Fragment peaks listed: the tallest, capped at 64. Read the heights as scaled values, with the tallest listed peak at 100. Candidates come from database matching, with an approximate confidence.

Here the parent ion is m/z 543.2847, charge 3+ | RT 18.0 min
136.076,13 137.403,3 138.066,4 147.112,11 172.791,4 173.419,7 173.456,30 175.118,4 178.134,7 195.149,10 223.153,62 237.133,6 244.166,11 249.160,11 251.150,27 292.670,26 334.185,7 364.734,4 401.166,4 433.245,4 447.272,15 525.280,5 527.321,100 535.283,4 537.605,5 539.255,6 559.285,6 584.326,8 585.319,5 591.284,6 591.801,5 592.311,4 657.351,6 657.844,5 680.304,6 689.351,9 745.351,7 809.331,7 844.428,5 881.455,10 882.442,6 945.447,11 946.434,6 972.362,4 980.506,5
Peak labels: 147.112 -> y1 +K; 945.447 -> y8; 591.284 -> y10^2 +HV; 689.351 -> y12^2 +PV; 251.150 -> b2 +HI; 447.272 -> b4 +PV; 584.326 -> b5 +H; 292.670 -> b5^2; 657.351 -> y12-64^2; 223.153 -> a2; 537.605 -> parent-17^3; 334.185 -> int PVH
Call: HIPVHVTEQM[+15.9949]VGHK
Probability: 90%
Mods: oxidation on M10
Calculated monoisotopic mass: 1626.8300 Da
Intensity explained: 38%
Cleavages seen: 5 of 13
Protein's organism: Fusobacterium nucleatum
Observed mass: 1626.832 Da
Stretches of unproven order: H1-I2, P3-V4, T7-H13

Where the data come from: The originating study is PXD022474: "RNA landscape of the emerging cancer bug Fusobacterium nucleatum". Biological source: Fusobacterium nucleatum subsp. nucleatum ATCC 23726. Experimental condition: strain: ATCC 23726. The digest was prepared with trypsin. Which instrument and fragmentation? Orbitrap Fusion and HCD.